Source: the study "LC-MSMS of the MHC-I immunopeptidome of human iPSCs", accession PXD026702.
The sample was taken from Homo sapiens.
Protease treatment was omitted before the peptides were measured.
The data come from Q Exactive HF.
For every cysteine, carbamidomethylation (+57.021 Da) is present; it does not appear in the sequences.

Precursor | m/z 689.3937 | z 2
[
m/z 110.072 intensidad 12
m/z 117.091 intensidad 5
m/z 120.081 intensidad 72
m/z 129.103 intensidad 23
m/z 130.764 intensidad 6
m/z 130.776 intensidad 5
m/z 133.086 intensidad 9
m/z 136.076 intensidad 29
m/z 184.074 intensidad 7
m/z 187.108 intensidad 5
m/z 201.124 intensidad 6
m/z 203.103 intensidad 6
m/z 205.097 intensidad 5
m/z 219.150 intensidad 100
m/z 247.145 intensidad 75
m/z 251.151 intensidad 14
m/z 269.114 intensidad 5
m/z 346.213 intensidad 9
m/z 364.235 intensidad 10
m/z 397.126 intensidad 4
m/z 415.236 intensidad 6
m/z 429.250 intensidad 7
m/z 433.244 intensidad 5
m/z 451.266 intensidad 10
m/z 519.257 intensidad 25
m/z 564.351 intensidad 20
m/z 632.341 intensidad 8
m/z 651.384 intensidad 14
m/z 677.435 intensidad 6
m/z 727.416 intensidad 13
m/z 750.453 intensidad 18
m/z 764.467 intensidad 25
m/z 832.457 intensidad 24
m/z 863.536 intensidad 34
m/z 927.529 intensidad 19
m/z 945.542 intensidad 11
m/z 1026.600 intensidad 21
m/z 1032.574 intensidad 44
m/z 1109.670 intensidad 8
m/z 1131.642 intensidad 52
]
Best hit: FVVSLSLLHLYS - 0.99
Modifications: none; Formula: C67H104N14O17; Precursor error: +1.8 ppm; Intensity explained: 72%; Backbone bonds with an ion: 7 of 11; Source protein: Signal transducer CD24 (CD24, P25063); Position in protein: 69-80; Taxon: Homo sapiens; Order not shown by the fragments: F1-V2, S6-L7, H9-L10, Y11-S12
Annotation:
- 110.072: imm H
- 120.081: imm F
- 136.076: imm Y
- 187.108: int. VS
- 201.124: int. SL
- 219.150: a2
- 247.145: b2
- 251.151: int. LH
- 269.114: y2
- 346.213: b3
- 364.235: int. LLH
- 415.236: b4-H2O
- 433.244: b4
- 451.266: int. SLLH
- 519.257: y4
- 632.341: y5
- 727.416: y6-H2O
- 832.457: y7
- 927.529: y8-H2O
- 945.542: y8
- 1032.574: y9
- 1109.670: b10
- 1131.642: y10